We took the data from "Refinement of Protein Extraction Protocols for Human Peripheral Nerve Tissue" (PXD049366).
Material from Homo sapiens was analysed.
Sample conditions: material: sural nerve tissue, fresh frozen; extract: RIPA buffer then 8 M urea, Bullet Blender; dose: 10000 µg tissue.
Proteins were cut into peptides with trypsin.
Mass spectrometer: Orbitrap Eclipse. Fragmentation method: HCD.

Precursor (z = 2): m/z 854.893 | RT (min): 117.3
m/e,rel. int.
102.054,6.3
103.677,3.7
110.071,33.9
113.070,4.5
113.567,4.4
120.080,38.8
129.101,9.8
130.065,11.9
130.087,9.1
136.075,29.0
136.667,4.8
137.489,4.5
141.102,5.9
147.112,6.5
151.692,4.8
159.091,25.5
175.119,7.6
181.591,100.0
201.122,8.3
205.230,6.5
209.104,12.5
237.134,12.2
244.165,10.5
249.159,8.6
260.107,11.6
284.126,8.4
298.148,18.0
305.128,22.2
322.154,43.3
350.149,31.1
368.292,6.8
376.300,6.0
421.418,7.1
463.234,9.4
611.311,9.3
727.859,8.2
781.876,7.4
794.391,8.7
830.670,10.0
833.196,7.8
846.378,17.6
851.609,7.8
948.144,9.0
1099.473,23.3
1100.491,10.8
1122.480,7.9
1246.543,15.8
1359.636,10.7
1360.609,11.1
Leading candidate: WYLFGMGNEVDVHAA [85%]
PTMs: none
Share of listed intensity explained: 48%
Cleavages seen: 5 of 14
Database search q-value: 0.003
From protein: Ceruloplasmin (CP, P00450)
Protein positions: 283-297
Cleavage: one end was not made by the enzyme
Order not shown by the fragments: W1-Y2, G5-E9, V10-V12, H13-A15
Fragment matches: immonium E = 102.054 | immonium H = 110.071 | immonium F = 120.080 | immonium Y = 136.075 | immonium W = 159.091 | internal HA = 209.104 | internal VH = 237.134 | y3+ = 298.148 | a2+ = 322.154 | b2+ = 350.149 | b3+ = 463.234 | y6+ = 611.311 | parent-NH3++ = 846.378 | y11+ = 1099.473 | y12+ = 1246.543 | y13+ = 1359.636